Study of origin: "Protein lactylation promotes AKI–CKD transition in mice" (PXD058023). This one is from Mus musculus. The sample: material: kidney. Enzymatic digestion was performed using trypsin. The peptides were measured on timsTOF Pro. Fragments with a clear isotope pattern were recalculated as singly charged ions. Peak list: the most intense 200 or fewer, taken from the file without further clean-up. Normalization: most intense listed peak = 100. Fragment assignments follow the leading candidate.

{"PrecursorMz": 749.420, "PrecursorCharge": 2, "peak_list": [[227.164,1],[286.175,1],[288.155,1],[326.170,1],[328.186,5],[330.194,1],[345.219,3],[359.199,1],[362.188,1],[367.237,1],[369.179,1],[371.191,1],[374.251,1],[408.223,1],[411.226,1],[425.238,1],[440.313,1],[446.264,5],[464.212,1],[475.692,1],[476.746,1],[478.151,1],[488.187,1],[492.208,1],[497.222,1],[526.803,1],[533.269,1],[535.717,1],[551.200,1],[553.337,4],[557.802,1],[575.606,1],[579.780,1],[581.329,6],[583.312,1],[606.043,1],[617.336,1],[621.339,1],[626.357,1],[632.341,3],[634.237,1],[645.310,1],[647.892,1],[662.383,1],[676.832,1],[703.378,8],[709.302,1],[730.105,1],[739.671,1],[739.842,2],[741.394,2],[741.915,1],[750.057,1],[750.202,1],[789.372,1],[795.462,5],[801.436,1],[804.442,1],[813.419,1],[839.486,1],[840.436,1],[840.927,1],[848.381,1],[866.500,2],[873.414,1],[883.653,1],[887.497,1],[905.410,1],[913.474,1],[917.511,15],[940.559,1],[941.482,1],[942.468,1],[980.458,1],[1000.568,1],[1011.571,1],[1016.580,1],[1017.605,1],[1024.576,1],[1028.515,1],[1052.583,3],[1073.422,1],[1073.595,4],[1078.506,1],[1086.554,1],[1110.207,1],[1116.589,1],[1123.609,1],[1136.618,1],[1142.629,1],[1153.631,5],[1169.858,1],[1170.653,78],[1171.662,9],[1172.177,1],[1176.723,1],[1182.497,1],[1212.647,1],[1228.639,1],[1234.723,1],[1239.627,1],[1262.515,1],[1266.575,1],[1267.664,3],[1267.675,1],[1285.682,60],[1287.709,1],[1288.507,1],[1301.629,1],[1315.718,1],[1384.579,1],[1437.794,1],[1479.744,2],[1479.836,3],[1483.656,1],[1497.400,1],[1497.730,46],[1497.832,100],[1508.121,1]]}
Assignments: {"286.175": "internal K(hib)A", "328.186": "b3+", "345.219": "y3+", "369.179": "internal VDPG", "425.238": "b4+", "446.264": "y4+", "553.337": "a6+", "581.329": "b6+", "617.336": "b11-NH3++", "632.341": "y5+", "703.378": "y6+", "795.462": "b7+", "866.500": "b8+", "917.511": "y7+", "1016.580": "y8+", "1052.583": "b9+", "1073.595": "y9+", "1153.631": "b10+", "1170.653": "y10+", "1171.662": "y10+ isotope", "1267.664": "y11-H2O+", "1285.682": "y11+", "1497.832": "precursor+"}
ID: LVDPGVK(hib)AWTPTK
Probability: 0.90
Next best: -
Formula: C70H112N16O20 | Monoisotopic mass: 1496.8239 Da | Share of listed intensity explained: 74% | Bond coverage: 9 of 12 | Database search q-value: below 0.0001 | Measured neutral mass: 1496.825 Da | Order not fixed by the main ion series: L1-V2, P11-K13